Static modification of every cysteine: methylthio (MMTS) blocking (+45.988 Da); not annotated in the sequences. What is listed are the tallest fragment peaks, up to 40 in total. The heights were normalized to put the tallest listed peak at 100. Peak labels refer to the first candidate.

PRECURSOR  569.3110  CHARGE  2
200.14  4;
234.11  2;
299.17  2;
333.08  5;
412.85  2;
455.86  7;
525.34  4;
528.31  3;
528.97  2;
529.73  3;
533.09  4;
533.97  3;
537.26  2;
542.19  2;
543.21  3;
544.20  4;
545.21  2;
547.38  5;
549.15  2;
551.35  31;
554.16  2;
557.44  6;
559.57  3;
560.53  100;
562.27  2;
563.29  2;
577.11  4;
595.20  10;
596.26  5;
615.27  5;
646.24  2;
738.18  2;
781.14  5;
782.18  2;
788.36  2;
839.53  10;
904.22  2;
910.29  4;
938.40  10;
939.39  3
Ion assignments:
ion	m/z
y2 +SK	234.11
y7	839.53
y8 +V	938.40
b2 +AK	200.14
b3 +V	299.17
b5 +TF	547.38
b6 +V	646.24
precursor-H2O^2	560.53
y8 isotope	939.39
Hits:
#1 AKVTFVEESK [99%]
Formula: C51H84N12O17 | Error: -0.3 ppm | Backbone bonds with an ion: 5 of 9 | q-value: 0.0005 | Residues whose order the peaks leave open: A1-K2, T4-F5, S9-K10

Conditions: The study's record names Caenorhabditis elegans and Homo sapiens. Experimental condition: material: whole worms; extract: anti-HA immunoprecipitate; method: Orbitrap Fusion, CID ion trap. For digestion, trypsin was used. The spectra were recorded with CID fragmentation. Fragment m/z values are accurate only to about 0.5.